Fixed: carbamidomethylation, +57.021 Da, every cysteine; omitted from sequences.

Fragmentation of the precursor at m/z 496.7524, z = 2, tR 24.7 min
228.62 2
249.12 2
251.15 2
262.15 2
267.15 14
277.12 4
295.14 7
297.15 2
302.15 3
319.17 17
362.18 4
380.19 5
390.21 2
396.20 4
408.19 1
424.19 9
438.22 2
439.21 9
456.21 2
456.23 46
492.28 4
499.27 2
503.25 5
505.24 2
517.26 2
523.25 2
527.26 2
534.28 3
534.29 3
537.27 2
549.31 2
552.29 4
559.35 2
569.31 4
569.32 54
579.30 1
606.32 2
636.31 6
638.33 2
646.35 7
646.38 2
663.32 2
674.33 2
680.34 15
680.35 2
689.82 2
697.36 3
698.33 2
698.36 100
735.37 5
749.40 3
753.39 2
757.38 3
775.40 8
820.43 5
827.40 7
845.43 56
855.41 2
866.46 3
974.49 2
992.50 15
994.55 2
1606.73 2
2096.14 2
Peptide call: FFELHGSR
Probability correct: 99%
Modifications: none; Formula: C46H65N13O12; Monoisotopic mass: 991.4876 Da; Error: +2.7 ppm; Share of listed intensity explained: 74%; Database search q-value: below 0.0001; Neutral mass: 991.490 Da; Stretches of unproven order: S7-R8
Ions assigned: 698.36 y6, 845.43 y7, 569.32 y5, 456.23 y4, 319.17 y3, 992.50 precursor, 267.15 a2, 439.21 y4-NH3, 424.19 b3, 295.14 b2, 380.19 internal ELH, 552.29 y5-NH3, 396.20 a3, 362.18 internal ELH-H2O, 277.12 internal FE, 302.15 y3-NH3, 680.35 y6-H2O, 390.21 internal FEL, 438.22 y4-H2O, 527.26 internal FELH, 537.27 b4, 674.33 b5, 251.15 internal LH, 228.62 y4^2, 262.15 y2

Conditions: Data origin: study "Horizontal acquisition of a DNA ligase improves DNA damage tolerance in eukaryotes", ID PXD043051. Sample origin: Adineta vaga. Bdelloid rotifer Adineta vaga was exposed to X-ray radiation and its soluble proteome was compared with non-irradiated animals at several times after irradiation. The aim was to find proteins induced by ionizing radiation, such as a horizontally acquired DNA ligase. Sample conditions: material: whole animal soluble protein extract. Digestion protease: trypsin. MS instrument: timsTOF Pro.